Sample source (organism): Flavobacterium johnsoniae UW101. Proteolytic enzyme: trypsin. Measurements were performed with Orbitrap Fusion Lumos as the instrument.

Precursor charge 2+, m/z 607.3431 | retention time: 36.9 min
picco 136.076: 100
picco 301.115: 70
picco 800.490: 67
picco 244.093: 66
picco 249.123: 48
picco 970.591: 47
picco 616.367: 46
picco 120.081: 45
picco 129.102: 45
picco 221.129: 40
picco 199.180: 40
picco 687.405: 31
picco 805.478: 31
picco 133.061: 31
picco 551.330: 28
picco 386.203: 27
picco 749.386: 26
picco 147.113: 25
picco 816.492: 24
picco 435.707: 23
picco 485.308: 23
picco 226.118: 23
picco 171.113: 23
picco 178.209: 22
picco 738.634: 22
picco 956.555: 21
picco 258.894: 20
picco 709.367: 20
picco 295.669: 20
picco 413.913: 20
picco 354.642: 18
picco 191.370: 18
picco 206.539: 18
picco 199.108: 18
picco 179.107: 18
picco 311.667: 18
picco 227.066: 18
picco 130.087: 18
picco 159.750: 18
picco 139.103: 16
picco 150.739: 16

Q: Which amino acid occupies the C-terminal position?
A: The residue is lysine (K).

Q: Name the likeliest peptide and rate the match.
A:
1. DQGIIAGVELAK (confidence 99%)

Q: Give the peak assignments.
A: 147.11 is y1 +K, 616.37 is y6, 687.41 is y7 +A, 800.49 is y8 +I, 970.59 is y10 +GI, 244.09 is b2 +DQ, 301.12 is b3 +G, 129.10 is y1-H2O, 130.09 is y1-NH3, 227.07 is b2-NH3

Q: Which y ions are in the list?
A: y1, y6, y7, y8 and y10.

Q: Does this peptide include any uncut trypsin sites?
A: None.

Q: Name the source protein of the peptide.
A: Probable nicotinate-nucleotide pyrophosphorylase [carboxylating] (Fjoh_3488, A5FE64), residues 48 to 59.